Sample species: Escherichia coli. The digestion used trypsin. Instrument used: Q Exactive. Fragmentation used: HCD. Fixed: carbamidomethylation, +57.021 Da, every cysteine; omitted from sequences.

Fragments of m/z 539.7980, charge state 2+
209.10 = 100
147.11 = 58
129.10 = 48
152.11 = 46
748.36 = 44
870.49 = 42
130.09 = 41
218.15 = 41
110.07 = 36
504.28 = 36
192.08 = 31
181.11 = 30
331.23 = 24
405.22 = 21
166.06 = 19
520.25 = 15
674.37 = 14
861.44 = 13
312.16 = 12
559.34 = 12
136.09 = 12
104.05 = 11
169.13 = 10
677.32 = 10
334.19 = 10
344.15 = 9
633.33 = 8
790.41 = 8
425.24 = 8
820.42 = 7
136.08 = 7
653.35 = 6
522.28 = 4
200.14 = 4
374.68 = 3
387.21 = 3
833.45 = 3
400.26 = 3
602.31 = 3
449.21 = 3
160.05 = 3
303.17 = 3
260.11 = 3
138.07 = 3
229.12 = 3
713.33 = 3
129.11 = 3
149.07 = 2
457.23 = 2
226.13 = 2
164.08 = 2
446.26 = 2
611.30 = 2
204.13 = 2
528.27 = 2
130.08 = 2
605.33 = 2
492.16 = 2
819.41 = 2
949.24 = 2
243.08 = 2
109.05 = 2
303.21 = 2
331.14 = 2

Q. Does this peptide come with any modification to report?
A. Yes: crotonylation on K3.

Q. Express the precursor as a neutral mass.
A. A neutral mass of 1077.581 Da follows from (m/z − 1.00728) × 2.

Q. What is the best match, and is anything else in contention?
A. AHK[Crotonyl]DLDLAK
Certainty: confident, 99%

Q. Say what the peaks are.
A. 147.11 is y1, 218.15 is y2, 331.23 is y3, 446.26 is y4, 559.34 is y5, 674.37 is y6, 870.49 is y7, 504.28 is y8 2+, 209.10 is b2, 405.22 is b3, 520.25 is b4, 633.33 is b5, 748.36 is b6, 374.68 is b6 2+, 861.44 is b7, 129.10 is y1-H2O, 130.09 is y1-NH3, 200.14 is y2-H2O, 387.21 is b3-H2O, 181.11 is a2, 833.45 is a7, 229.12 is int(DL), 312.16 is int(K[Crotonyl]D), 334.19 is int(HK[Crotonyl]), 344.15 is int(DLD), 425.24 is int(K[Crotonyl]DL), 449.21 is int(HK[Crotonyl]D), 457.23 is int(DLDL), 110.07 is immonium H

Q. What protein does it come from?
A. ATP synthase subunit b (atpF, P0ABA2), residues 50 to 58.